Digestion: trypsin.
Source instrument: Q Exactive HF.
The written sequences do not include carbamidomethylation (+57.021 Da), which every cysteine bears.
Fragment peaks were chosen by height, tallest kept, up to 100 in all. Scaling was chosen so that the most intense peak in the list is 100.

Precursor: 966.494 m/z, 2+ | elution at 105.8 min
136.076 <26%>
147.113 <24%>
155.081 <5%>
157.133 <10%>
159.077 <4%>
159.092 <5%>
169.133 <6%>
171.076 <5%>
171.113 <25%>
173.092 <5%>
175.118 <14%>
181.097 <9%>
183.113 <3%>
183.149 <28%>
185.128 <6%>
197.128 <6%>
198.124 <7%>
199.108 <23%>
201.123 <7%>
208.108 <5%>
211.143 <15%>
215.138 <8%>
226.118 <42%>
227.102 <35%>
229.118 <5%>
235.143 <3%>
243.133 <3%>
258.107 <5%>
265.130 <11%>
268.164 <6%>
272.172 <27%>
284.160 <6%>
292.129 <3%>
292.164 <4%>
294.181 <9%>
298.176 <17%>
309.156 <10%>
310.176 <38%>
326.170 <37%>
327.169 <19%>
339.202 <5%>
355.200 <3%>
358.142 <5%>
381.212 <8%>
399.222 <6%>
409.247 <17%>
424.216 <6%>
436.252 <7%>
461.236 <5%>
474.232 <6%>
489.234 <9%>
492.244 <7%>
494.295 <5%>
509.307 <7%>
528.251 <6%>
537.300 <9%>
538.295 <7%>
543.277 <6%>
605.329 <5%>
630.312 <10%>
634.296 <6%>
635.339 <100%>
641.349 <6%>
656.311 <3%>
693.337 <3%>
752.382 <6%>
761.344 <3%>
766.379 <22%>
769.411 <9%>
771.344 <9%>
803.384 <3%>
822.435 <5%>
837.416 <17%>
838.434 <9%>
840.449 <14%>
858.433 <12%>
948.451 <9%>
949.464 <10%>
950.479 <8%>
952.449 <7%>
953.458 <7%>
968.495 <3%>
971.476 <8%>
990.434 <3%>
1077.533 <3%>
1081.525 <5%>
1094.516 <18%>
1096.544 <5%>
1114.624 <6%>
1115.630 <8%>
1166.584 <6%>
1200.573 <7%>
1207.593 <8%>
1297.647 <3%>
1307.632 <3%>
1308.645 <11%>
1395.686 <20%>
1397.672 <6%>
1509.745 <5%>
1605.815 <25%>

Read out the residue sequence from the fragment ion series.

Precursor m/z 966.494 at 2+ works out to 1930.973 Da neutral mass.

Take water plus a proton (19.018) as the start and read the y series from the C-terminus:
y1 147.113: +128.095 = K
y2 310.176: +163.063 = Y
y3 409.247: +99.071 = V
y4 538.295: +129.048 = E
y5 635.339: +97.044 = P
y6 766.379: +131.040 = M
y7 837.416: +71.037 = A
y9 1094.516: +257.100 = possibly A + W, or C(+57.02) + P, or E + Q
y10 1207.593: +113.077 = L/I
y11 1308.645: +101.052 = T
y12 1395.686: +87.041 = S
y14 1605.815: +210.129 = possibly L/I + P
Final y -> MH+: 326.17 = a gap of unknown composition

The b ladder begins at 1.007 (a proton) and is read from the N-terminus:
b2 199.108: +198.101 = possibly P + T
b3 327.169: +128.061 = Q
b4 424.216: +97.047 = P
b5 537.300: +113.084 = L/I
b(n) 1166.584: +629.284 = a gap of unknown composition

The steps fix {198.101}QPLSTL{257.100}AMPEVYK, where a mass stands for residues that they leave open. Read L as L or I.

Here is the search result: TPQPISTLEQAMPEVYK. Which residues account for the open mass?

198.101: TP, 198.100 by calculation
257.100: EQ, 257.101 by calculation
Total: 1930.971 Da calculated, 1930.973 Da from the precursor.

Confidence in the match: 99%
Peaks accounted for:
147.113,y1
310.176,y2
409.247,y3
538.295,y4
635.339,y5
766.379,y6
837.416,y7
1094.516,y9
1207.593,y10
1308.645,y11
1395.686,y12
1605.815,y14
199.108,b2
327.169,b3
424.216,b4
537.300,b5
1166.584,b11
1297.647,b12
292.164,y2-H2O
948.451,y8-NH3
474.232,y8-H2O++
858.433,y15-H2O++
181.097,b2-H2O
309.156,b3-H2O
950.479,b9-NH3
171.113,a2
509.307,a5
183.113,internal IS-H2O
183.149,internal PI-CO
197.128,internal TL-H2O
198.124,internal PQ-CO
201.123,internal IS
211.143,internal PI
215.138,internal TL
226.118,internal PQ
227.102,internal PE
229.118,internal EV
243.133,internal LE
258.107,internal EQ
298.176,internal PIS
326.170,internal PEV
339.202,internal QPI
358.142,internal MPE
399.222,internal PIST
436.252,internal PQPI
489.234,internal PEVY
641.349,internal PISTLE
136.076,immonium Y